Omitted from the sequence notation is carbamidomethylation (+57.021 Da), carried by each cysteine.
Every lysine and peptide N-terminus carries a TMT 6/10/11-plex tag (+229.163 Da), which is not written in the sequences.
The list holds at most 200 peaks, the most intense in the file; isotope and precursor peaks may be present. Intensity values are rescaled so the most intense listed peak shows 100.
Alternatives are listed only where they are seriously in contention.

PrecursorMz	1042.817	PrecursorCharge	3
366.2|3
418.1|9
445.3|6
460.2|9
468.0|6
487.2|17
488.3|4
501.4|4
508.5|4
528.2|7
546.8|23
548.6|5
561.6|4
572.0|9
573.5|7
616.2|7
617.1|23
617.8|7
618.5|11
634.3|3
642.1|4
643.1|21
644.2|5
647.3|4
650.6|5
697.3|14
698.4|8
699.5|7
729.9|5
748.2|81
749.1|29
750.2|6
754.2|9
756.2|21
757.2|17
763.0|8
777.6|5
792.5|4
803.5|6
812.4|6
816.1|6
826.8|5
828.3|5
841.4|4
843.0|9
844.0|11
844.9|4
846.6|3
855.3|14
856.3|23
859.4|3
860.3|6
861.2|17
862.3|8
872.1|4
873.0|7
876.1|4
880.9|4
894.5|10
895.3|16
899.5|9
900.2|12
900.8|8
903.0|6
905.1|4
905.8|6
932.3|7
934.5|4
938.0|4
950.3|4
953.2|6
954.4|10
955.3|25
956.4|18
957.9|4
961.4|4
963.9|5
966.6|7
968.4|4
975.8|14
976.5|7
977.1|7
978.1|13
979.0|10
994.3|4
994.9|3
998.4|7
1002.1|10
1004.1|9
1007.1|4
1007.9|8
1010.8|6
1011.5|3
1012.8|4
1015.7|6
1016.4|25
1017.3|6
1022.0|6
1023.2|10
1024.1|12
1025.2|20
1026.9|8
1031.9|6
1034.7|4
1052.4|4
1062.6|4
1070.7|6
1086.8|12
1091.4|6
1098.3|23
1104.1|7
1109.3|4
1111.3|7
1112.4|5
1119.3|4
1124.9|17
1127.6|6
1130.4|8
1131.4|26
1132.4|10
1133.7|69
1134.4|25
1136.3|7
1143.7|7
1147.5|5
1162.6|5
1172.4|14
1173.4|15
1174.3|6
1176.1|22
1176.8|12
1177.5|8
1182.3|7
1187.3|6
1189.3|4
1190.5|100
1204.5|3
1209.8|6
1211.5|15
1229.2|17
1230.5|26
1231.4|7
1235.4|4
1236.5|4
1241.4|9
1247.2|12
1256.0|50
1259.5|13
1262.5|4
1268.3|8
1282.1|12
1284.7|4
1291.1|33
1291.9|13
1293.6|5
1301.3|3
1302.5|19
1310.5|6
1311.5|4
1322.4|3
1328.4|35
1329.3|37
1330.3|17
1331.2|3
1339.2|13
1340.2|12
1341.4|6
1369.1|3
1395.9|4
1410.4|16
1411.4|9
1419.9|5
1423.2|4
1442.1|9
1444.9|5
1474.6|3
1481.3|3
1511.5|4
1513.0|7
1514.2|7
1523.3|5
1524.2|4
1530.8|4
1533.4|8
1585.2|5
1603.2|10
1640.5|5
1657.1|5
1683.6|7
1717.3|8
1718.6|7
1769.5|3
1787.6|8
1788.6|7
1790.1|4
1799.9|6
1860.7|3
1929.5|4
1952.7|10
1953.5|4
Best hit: QEPLGSDSEGVN(+0.98)CLAYDEAIMAQQDR, probability 0.65 or something else, probability 0.35
Precursor neutral mass: 3125.429 Da
Peak assignments:
y3: 418.1
y5: 617.1
y6: 748.2
y7: 861.2
y8: 932.3
y11: 1339.2
y12: 1410.4
y14: 1683.6
y15++: 900.2
y17++: 978.1
b2: 487.2
b4: 697.3
b5: 754.2
b6: 841.4
b9: 1172.4
b10: 1229.2
b11: 1328.4
b15: 1787.6
b15++: 894.5
b16++: 975.8
b18++: 1098.3
b19++: 1133.7
b20++: 1190.5
b21++: 1256.0
b22++: 1291.1
b10-H2O: 1211.5
b22-H2O++: 1282.1
b2 isotope: 488.3
b4 isotope: 698.4
y6 isotope: 749.1
y7 isotope: 862.3
y11 isotope: 1340.2
y12 isotope: 1411.4
b15 isotope: 1788.6

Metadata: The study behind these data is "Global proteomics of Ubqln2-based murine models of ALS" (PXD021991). Species in the dataset: Homo sapiens and Mus musculus. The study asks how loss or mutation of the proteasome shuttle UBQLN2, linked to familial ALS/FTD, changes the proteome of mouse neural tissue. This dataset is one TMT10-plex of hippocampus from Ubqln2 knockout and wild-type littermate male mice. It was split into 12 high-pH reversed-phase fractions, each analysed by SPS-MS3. The protease used was trypsin. Fragmented by CID. Fragments were measured at unit resolution, so match them within 0.5 m/z.